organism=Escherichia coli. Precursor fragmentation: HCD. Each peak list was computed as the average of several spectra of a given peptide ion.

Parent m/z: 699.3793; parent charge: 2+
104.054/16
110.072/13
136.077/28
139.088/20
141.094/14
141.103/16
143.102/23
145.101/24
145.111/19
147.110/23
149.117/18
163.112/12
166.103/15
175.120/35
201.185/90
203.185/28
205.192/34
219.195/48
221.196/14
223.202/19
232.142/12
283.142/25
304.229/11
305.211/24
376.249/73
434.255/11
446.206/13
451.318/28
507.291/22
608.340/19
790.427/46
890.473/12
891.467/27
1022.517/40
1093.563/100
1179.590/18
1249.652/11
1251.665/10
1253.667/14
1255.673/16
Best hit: (itraq8)-AMTPANYIGR, probability 99%
Mods: an iTRAQ 8-plex tag on the N-terminus
Calculated monoisotopic mass: 1396.7440 Da
Intensity explained: 38%
Bonds covered: 6 of 9
Protein: Adenylosuccinate lyase (purB, P0AB89)
Location: 438-447
Order not fixed by the main ion series: P4-N6, Y7-I8
Peak labels: Imm-M 104.05, Imm-Y 136.08, y1 175.12, y2 232.14, int(PAN) 283.14, cleaved tag 305.21, b1 376.25, int(PANY) 446.21, b2 507.29, b3 608.34, y7 790.43, b6 890.47, y8 891.47, y9 1022.52